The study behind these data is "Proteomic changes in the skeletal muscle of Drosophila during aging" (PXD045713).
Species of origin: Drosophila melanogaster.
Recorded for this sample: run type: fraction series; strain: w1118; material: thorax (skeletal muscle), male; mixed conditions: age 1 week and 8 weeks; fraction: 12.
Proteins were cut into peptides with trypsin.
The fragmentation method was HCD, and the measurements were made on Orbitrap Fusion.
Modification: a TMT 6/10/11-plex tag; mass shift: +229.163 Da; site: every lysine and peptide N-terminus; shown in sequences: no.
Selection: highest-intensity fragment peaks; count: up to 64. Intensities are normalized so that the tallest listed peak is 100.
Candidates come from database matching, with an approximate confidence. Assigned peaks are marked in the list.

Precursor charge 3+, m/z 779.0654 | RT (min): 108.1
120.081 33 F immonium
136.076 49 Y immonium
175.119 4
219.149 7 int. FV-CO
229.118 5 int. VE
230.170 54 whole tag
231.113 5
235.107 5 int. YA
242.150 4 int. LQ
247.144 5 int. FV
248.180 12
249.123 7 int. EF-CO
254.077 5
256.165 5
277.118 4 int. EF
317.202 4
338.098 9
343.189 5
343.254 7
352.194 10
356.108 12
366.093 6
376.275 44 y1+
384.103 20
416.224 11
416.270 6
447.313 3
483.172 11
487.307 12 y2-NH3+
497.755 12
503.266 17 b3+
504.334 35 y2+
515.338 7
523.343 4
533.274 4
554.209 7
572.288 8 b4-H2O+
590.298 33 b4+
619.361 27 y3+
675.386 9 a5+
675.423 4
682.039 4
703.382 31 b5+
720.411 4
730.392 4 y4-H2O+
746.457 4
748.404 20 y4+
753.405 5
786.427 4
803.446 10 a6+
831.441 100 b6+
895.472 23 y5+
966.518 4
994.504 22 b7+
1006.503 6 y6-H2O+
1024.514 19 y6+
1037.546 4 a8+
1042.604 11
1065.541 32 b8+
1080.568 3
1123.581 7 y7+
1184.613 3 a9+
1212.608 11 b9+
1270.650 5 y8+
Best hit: TGDSLQYAFVEFEDQK
Conf.: 99%
Close rivals: none in contention
Modifications: only the fixed ones
Formula: C100[13C]8H161N21[15N]2O34
Monoisotopic mass: 2334.1785 Da
Error: -1.8 ppm
Explained intensity: 75%
Protein match: Peptidyl-prolyl cis-trans isomerase (Ppil4, Q9XYZ6)
Organism: Drosophila melanogaster
Order taken from the database: T1-D3